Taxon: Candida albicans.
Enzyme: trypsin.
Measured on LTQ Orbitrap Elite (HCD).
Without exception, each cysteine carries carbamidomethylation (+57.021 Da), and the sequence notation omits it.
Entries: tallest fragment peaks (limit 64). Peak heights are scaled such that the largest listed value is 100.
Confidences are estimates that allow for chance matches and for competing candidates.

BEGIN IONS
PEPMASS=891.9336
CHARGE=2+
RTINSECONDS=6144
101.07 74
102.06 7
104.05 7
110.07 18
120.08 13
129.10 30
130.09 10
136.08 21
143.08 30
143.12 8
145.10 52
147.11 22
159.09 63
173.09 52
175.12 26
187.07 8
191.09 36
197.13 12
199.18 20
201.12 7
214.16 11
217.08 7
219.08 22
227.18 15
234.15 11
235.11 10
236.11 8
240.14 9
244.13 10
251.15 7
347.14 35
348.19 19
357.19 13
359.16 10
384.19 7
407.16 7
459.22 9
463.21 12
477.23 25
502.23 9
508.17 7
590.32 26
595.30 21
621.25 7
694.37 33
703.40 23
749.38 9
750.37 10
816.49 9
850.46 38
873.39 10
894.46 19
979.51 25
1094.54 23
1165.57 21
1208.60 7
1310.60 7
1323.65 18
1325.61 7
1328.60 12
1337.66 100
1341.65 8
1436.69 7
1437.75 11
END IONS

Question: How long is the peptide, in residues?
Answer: Its length is 15 residues.

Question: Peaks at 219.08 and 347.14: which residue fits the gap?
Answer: Difference 128.06, in line with glutamine (Q) (residue mass 128.06).

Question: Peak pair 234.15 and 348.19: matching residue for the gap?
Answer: For a gap of 114.04, the match is asparagine (N), with residue mass 114.04.

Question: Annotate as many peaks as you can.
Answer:
| m/z | ion |
|---|---|
| 147.11 | y1 |
| 234.15 | y2 |
| 348.19 | y3 |
| 477.23 | y4 |
| 590.32 | y5 |
| 703.40 | y6 |
| 816.49 | y7 |
| 1323.65 | y11 |
| 219.08 | b2 |
| 347.14 | b3 |
| 129.10 | y1-H2O |
| 130.09 | y1-NH3 |
| 459.22 | y4-H2O |
| 191.09 | a2 |
| 508.17 | DNDY internal |
| 101.07 | Q immonium |
| 102.06 | E immonium |
| 104.05 | M immonium |
| 136.08 | Y immonium |

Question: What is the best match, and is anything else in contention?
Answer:
#1 SMQIDNDYILLENSK: 99%